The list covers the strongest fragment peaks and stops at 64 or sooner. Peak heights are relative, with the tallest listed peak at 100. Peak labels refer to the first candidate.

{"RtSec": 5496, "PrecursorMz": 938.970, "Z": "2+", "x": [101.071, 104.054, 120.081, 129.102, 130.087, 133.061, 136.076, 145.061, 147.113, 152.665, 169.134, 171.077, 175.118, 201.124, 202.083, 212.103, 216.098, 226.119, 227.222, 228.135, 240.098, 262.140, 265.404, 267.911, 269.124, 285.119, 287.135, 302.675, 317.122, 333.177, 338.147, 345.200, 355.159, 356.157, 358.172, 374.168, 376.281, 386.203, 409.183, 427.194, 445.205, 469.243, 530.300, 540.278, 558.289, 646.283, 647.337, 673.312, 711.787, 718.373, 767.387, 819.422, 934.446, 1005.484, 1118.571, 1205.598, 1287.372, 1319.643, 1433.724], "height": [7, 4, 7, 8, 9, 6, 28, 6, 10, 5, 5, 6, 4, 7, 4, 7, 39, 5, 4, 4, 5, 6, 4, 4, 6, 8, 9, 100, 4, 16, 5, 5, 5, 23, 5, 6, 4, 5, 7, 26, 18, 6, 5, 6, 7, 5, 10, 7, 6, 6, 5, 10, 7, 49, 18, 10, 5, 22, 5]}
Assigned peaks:
129.102	y1-H2O
130.087	y1-NH3
145.061	b2
147.113	y1
201.124	SI internal
202.083	NS internal
216.098	b3
228.135	LN internal
262.140	y2
269.124	b4-H2O
287.135	b4
333.177	y3
356.157	b5-H2O
374.168	b5
386.203	SALN internal
427.194	b6-H2O
445.205	b6
540.278	b7-H2O
558.289	b7
647.337	y6
718.373	y7
819.422	y8
934.446	y9
1005.484	y10
1118.571	y11
1205.598	y12
1319.643	y13
Candidate sequences:
  SGAASALNSIADTASNLADK (prob. 99%)
Molecular formula: C76H129N23O32
Matched intensity: 55%
Backbone bonds with an ion: 16 of 19
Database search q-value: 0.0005
Order taken from the database: S1-G2, S15-L17

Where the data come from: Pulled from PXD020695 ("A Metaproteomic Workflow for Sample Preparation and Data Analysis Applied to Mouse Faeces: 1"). Experimental condition: organism: mouse gut metagenome; material: faeces. The proteins were cleaved with trypsin. Instrument and fragmentation method: Q Exactive HF, HCD.